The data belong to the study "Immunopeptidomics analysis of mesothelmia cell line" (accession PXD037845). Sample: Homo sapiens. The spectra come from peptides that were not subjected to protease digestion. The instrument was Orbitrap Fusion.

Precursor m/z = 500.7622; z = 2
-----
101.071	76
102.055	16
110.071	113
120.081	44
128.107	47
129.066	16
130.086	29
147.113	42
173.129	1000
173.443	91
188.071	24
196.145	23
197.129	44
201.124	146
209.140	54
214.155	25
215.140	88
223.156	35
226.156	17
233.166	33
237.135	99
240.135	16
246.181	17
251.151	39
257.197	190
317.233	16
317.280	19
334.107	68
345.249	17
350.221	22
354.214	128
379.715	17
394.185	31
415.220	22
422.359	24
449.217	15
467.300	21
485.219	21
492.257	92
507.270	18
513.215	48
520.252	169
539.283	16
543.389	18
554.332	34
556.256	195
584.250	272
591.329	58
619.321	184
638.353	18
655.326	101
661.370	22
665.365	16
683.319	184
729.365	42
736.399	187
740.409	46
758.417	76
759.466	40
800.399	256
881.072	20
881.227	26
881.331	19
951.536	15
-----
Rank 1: TVADM(ox)LHVV (prob. 99%)
Mods: oxidation on M5; Formula: C43H73N11O14S; Error: +3.9 ppm; Matched intensity: 42%; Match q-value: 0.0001; Protein: Mitochondrial-processing peptidase subunit beta (PMPCB, O75439); Taxon: Homo sapiens; Neutral mass: 999.510 Da; Order not fixed by the main ion series: T1-V2, D4-M5, H7-V9
Matched peaks: imm. H 110.071; a2 173.129; b2 201.124; int(ADM(ox)) 334.107; int(LHV) 350.221; y3 354.214; y4 467.300; int(DM(ox)LH) 513.215; y6-CH4SO 665.365; y6 729.365; y7-CH4SO 736.399; y7 800.399